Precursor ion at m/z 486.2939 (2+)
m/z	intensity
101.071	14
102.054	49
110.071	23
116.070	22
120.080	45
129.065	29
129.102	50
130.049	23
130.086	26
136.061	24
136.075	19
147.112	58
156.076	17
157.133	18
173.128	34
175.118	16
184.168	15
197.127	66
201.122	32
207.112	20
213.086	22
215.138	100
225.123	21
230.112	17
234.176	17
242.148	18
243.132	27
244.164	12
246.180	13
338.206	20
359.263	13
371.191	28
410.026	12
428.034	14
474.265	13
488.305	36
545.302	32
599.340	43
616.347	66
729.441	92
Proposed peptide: EILQELVK [0.99]
Mods: none
Calculated monoisotopic mass: 970.5699 Da
Error: +3.4 ppm
Matched intensity: 50%
Bond coverage: 5 of 7
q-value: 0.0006
Source protein: Transposase (putative) YhgA-like domain-containing protein (GXM18_13785, A0ABX6J8P4)
Protein's organism: Blautia producta
Stretches of unproven order: E1-I2, L3-Q4
Peak labels: 101.071 (Q immonium); 102.054 (a1); 129.102 (y1-H2O); 130.086 (y1-NH3); 147.112 (y1); 215.138 (a2); 225.123 (b2-H2O); 242.148 (internal-LQ); 243.132 (b2); 246.180 (y2); 338.206 (b3-H2O); 359.263 (y3); 371.191 (internal-LQE); 488.305 (y4); 599.340 (y5-NH3); 729.441 (y6)

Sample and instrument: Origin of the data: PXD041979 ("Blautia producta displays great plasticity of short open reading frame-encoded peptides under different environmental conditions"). Sampled organism(s): Blautia producta ATCC 27340 = DSM 2950. These conditions combined YCFA or BHI medium, different pH values and supplements (yeast extract, short-chain fatty acids or LPS). Full proteomes and low-molecular-weight fractions (after acidic or basic depletion of large proteins) were analysed by bottom-up proteomics, and two conditions were also analysed by top-down proteomics. The digest was prepared with trypsin. Fragmentation was done with HCD.